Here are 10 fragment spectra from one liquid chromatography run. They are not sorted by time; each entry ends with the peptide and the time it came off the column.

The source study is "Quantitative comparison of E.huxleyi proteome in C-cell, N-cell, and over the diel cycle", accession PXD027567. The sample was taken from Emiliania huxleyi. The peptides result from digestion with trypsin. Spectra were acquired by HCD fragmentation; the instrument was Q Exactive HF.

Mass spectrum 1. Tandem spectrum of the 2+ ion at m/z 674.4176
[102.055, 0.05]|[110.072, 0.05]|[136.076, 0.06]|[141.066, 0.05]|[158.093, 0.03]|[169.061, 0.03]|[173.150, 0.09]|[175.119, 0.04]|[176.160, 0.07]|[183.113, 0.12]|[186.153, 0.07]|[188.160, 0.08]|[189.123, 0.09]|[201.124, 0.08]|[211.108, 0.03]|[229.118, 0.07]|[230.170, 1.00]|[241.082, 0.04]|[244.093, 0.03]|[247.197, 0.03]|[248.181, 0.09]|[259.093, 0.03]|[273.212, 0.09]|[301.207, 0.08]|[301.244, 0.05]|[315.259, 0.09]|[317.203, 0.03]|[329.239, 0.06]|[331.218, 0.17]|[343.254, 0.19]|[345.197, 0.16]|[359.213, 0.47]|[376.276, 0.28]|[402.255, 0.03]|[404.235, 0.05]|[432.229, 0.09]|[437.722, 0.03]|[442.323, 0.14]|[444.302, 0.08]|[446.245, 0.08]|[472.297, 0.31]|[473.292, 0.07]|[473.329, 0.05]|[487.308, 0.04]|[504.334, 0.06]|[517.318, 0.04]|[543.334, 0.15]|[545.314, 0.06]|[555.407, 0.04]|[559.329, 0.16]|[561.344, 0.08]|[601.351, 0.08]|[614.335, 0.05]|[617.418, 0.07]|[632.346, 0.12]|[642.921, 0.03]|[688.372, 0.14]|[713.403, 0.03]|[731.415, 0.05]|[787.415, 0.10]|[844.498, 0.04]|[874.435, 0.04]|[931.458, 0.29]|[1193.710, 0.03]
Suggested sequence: (+229.16)-DSLSVLQK(+229.16) - firm
Fragment assignments:
intact tag	230.170
a1	317.203
b1	345.197
y1	376.276
a2	404.235
b2	432.229
y2-NH3	487.308
y2	504.334
a3	517.318
b3	545.314
b4-H2O	614.335
y3	617.418
b4	632.346
b5-H2O	713.403
b5	731.415
b6	844.498
Recorded at 119.8 min

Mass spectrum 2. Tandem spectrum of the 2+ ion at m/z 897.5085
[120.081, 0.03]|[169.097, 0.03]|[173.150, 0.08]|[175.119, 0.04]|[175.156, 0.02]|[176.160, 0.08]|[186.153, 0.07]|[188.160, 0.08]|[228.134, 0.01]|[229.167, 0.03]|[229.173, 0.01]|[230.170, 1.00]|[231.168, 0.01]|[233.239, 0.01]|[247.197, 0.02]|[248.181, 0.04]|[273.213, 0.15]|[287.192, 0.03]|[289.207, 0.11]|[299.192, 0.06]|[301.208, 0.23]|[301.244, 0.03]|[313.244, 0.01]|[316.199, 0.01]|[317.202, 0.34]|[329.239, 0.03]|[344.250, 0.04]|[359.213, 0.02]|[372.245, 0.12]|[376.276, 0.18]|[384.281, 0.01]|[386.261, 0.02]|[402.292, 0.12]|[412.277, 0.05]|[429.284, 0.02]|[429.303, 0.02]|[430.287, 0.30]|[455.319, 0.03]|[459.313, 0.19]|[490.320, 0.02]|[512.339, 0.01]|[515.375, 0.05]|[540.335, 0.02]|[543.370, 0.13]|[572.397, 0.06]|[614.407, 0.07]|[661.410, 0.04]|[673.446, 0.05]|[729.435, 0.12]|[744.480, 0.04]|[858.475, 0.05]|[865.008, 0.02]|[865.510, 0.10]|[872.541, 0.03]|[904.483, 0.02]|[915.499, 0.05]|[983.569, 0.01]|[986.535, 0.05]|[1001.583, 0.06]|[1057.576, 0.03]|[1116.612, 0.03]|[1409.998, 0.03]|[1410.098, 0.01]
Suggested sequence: (+229.16)-SIIADEGAATLM(+15.99)K(+229.16) - firm
Fragment assignments:
intact tag	230.170
a1	289.207
b1	317.202
y1	376.276
a2	402.292
b2-H2O	412.277
b2	430.287
y2-CH4SO	459.313
a3	515.375
b3	543.370
y3-CH4SO	572.397
b4	614.407
y4-CH4SO	673.446
b5	729.435
y5-CH4SO	744.480
b6	858.475
parent-CH4SO^2	865.510
y7-CH4SO	872.541
b7	915.499
b8	986.535
y8-CH4SO	1001.583
b9	1057.576
y9-CH4SO	1116.612
Recorded at 141.1 min

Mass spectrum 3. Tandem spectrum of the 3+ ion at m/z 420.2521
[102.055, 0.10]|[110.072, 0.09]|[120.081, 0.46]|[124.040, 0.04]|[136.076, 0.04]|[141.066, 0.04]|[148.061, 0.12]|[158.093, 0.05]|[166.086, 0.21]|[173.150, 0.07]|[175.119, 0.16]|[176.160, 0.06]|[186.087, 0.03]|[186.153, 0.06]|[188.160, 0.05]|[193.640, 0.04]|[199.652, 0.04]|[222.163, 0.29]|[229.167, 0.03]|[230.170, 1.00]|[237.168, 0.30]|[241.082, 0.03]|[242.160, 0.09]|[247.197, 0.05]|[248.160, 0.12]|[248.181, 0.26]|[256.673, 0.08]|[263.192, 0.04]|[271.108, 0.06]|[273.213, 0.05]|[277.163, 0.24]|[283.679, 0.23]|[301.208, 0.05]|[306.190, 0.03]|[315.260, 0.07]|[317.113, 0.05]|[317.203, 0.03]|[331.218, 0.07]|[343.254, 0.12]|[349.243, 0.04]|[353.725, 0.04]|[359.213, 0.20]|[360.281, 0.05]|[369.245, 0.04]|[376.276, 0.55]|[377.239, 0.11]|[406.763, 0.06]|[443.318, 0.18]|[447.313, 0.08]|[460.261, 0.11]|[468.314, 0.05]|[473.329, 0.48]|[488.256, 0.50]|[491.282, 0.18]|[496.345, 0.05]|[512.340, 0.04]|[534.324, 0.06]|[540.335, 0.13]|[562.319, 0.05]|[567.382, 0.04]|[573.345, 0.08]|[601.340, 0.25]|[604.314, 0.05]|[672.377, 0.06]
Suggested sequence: (+229.16)-EELANPK(+229.16) - firm
Fragment assignments:
imm(E)	102.055
intact tag	230.170
y2^2	237.168
a1	331.218
b1	359.213
y1	376.276
a2	460.261
y2	473.329
b2	488.256
a3	573.345
b3	601.340
b4	672.377
Recorded at 50.4 min

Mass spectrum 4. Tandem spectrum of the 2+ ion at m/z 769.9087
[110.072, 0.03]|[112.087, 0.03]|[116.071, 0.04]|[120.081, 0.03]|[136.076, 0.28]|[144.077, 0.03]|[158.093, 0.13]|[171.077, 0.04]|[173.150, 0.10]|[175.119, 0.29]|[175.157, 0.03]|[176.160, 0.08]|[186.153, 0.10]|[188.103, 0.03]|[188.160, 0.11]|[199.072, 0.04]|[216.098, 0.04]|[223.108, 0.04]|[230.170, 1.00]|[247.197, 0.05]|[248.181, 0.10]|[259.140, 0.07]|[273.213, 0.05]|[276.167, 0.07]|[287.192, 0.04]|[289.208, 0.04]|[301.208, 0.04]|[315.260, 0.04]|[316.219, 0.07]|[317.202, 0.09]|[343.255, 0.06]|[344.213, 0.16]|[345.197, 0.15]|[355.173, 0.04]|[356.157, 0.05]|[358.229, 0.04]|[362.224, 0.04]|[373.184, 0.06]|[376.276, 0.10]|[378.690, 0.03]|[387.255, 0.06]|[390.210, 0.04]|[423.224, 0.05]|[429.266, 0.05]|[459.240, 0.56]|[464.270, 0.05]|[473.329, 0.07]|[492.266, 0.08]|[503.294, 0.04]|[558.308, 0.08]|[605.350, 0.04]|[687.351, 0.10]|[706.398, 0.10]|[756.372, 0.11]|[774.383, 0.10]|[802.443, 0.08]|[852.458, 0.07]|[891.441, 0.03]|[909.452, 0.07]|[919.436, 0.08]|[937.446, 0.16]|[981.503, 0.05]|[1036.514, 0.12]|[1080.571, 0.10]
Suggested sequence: (+229.16)-NDVESYVINTR - firm
Fragment assignments:
imm(R-NH3)	112.087
imm(Y)	136.076
y1-NH3	158.093
y1	175.119
NT-CO internal	188.103
NT internal	216.098
intact tag	230.170
y2-NH3	259.140
y2	276.167
a1	316.219
b1	344.213
y3-NH3	373.184
y3	390.210
b2	459.240
y4	503.294
b3	558.308
b4	687.351
b5-H2O	756.372
b5	774.383
y7	852.458
a6	909.452
b6-H2O	919.436
b6	937.446
y8	981.503
b7	1036.514
y9	1080.571
Recorded at 107.0 min

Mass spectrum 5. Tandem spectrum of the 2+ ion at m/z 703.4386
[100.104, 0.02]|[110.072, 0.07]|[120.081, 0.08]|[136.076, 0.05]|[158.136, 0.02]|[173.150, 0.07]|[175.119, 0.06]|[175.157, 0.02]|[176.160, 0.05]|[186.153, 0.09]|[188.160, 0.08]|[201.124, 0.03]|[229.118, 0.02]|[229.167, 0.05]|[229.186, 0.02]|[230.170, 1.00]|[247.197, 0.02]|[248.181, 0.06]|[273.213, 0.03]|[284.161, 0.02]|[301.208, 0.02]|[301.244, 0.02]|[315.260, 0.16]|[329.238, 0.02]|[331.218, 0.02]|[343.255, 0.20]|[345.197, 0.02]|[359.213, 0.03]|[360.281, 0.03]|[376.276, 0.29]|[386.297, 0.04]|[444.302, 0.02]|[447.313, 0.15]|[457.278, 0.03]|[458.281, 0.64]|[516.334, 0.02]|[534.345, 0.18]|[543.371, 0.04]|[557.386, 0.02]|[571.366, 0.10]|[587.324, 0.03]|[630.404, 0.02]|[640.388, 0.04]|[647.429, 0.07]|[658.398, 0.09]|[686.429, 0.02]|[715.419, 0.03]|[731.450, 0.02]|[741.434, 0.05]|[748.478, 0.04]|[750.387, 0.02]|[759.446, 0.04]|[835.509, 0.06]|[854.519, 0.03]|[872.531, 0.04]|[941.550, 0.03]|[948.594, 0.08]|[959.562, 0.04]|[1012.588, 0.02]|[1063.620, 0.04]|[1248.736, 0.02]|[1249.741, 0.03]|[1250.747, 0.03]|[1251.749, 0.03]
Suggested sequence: (+229.16)-LDLSTLSAK(+229.16) - firm
Fragment assignments:
LS internal	201.124
DL internal	229.118
intact tag	230.170
a1	315.260
b1	343.255
y1	376.276
y2	447.313
b2	458.281
y3-H2O	516.334
y3	534.345
a3	543.371
b3	571.366
y4-NH3	630.404
b4-H2O	640.388
y4	647.429
b4	658.398
y5-NH3	731.450
b5-H2O	741.434
y5	748.478
b5	759.446
y6	835.509
b6-H2O	854.519
b6	872.531
b7-H2O	941.550
y7	948.594
b7	959.562
b8-H2O	1012.588
y8	1063.620
Recorded at 162.8 min

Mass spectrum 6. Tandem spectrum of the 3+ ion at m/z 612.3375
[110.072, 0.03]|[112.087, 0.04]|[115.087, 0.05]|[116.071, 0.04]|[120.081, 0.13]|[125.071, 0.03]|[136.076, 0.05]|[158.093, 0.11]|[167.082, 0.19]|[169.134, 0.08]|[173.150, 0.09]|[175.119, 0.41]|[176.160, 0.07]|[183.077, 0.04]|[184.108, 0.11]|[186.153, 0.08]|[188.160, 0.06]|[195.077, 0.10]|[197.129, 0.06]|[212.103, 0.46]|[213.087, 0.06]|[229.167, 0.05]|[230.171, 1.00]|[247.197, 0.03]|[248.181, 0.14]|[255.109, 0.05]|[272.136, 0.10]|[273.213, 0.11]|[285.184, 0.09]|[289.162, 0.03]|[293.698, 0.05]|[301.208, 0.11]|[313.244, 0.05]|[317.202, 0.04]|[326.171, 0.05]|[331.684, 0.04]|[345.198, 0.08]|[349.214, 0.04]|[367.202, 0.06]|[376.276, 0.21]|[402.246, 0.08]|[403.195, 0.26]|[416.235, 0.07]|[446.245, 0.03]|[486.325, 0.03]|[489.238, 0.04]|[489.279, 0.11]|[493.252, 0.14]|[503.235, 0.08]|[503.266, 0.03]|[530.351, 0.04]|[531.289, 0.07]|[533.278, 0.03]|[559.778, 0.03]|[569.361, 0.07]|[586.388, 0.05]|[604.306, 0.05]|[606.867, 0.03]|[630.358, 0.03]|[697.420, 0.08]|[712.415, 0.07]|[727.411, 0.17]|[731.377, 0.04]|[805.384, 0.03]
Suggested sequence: (+42.01)-SAPNPNK(+229.16)QPVELNR - firm
Fragment assignments:
imm(R-NH3)	112.087
y1-NH3	158.093
y1	175.119
b2-H2O	183.077
intact tag	230.171
y2-NH3	272.136
y2	289.162
y3	402.246
y4	531.289
y8^2	606.867
y5	630.358
y10^2	712.415
y6	727.411
Recorded at 66.0 min

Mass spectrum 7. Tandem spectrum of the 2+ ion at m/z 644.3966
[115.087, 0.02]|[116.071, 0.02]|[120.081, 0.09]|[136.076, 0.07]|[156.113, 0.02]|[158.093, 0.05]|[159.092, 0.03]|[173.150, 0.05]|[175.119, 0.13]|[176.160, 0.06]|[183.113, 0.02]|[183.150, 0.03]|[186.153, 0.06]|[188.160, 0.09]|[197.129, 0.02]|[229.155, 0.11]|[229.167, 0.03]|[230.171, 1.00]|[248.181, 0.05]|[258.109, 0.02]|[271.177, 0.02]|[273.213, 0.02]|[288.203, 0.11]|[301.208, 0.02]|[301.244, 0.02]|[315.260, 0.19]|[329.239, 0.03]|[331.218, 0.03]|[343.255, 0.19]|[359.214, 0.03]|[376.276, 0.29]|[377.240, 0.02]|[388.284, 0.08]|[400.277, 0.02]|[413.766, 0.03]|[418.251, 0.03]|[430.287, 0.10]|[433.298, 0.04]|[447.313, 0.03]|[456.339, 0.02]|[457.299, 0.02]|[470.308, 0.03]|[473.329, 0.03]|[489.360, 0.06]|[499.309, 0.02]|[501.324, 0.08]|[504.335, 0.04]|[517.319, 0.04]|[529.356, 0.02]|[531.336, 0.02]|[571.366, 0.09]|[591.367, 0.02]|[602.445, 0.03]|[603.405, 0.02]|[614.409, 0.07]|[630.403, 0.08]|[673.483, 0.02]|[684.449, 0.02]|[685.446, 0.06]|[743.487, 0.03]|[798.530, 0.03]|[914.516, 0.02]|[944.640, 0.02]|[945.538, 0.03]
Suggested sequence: (+229.16)-ISSLIQELR - firm
Fragment assignments:
y1-NH3	158.093
y1	175.119
intact tag	230.171
y2-NH3	271.177
y2	288.203
a1	315.260
b1	343.255
b2	430.287
b3-H2O	499.309
b3	517.319
b4	630.403
b5	743.487
y8	945.538
Recorded at 190.2 min

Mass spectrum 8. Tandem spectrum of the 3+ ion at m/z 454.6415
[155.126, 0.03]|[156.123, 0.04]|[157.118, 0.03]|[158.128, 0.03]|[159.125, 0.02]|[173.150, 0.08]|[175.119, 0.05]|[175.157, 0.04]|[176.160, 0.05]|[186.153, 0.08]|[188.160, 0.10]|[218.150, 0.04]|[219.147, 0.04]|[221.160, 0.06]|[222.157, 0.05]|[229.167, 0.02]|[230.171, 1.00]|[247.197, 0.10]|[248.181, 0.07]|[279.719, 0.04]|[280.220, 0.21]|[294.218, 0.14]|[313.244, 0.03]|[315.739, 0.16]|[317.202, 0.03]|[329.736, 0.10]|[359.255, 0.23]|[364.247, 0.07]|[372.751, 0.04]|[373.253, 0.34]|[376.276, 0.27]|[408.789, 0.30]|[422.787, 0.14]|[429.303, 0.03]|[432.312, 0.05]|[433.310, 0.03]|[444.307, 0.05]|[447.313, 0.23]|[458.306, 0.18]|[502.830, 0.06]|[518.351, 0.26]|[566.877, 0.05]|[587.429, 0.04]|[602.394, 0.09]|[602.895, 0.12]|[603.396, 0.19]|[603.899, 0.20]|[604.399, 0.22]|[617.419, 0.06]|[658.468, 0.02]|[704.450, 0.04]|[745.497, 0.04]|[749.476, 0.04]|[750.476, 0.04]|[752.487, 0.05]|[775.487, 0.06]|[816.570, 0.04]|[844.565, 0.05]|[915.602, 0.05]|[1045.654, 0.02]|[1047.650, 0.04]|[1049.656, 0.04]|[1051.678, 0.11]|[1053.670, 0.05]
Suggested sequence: (+229.16)-K(+229.16)ASVAAK(+229.16) - firm
Fragment assignments:
intact tag	230.171
b1^2	294.218
b2^2	329.736
b3-H2O^2	364.247
b3^2	373.253
y1	376.276
b4^2	422.787
y2-H2O	429.303
y2	447.313
b5^2	458.306
y3	518.351
b1	587.429
y4	617.419
b2	658.468
y5	704.450
b3	745.497
y6	775.487
a4	816.570
b4	844.565
b5	915.602
Recorded at 31.2 min

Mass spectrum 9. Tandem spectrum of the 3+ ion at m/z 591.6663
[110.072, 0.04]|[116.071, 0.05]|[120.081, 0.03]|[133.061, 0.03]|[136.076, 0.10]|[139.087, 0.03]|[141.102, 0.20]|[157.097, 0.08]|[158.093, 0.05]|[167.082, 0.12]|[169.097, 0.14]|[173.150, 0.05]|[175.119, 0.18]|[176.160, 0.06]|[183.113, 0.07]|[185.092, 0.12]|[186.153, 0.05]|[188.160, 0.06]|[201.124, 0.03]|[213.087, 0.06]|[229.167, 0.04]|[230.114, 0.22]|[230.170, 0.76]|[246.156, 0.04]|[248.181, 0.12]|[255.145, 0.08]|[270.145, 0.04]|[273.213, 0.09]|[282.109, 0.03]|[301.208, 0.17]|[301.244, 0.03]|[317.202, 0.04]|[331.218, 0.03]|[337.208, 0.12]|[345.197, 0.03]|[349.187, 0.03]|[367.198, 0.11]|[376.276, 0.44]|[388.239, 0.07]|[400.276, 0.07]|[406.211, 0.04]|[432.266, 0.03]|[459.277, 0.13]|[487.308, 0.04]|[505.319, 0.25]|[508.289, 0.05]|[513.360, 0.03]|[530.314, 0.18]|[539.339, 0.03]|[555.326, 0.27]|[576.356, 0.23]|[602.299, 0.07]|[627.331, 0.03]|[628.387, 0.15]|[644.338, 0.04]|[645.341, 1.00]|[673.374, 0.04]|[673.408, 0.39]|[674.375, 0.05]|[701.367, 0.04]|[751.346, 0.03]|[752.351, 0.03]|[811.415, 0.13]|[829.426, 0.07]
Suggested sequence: (+229.16)-ASAADPSLSAPAEK(+229.16) - firm
Fragment assignments:
AP-CO internal	141.102
PS-CO internal	157.097
PS-H2O internal	167.082
AP internal	169.097
SL-H2O internal	183.113
PS internal	185.092
SL internal	201.124
DP internal	213.087
SAA internal	230.114
intact tag	230.170
a1	273.213
b1	301.208
y4^2	337.208
y1	376.276
b2	388.239
b3	459.277
y2-H2O	487.308
y2	505.319
b4	530.314
y3	576.356
b5-H2O	627.331
b5	645.341
y4	673.408
b7-H2O	811.415
b7	829.426
Recorded at 81.7 min

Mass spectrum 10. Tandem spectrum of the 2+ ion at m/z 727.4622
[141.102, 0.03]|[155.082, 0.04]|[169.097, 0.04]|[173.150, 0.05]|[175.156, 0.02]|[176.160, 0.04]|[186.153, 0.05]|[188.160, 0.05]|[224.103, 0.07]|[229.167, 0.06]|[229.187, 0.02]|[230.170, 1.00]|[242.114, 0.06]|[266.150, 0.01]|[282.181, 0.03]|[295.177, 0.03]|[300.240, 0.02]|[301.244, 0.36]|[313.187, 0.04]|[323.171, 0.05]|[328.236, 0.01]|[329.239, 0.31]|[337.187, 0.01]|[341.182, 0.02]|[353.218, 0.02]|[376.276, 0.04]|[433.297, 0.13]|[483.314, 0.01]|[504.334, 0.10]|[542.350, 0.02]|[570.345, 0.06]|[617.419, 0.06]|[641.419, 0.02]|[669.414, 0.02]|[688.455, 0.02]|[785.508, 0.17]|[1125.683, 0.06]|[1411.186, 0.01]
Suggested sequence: (+229.16)-VPGSVPALAGK(+229.16) - firm
Fragment assignments:
PA-CO internal	141.102
PG internal	155.082
PA internal	169.097
PGS-H2O internal	224.103
intact tag	230.170
PGS internal	242.114
PAL internal	282.181
a1	301.244
ALAG internal	313.187
b1	329.239
PGSV internal	341.182
PALA internal	353.218
y1	376.276
y2	433.297
b3	483.314
y3	504.334
a4	542.350
b4	570.345
y4	617.419
a5	641.419
b5	669.414
y5	688.455
y6	785.508
y10	1125.683
Recorded at 132.6 min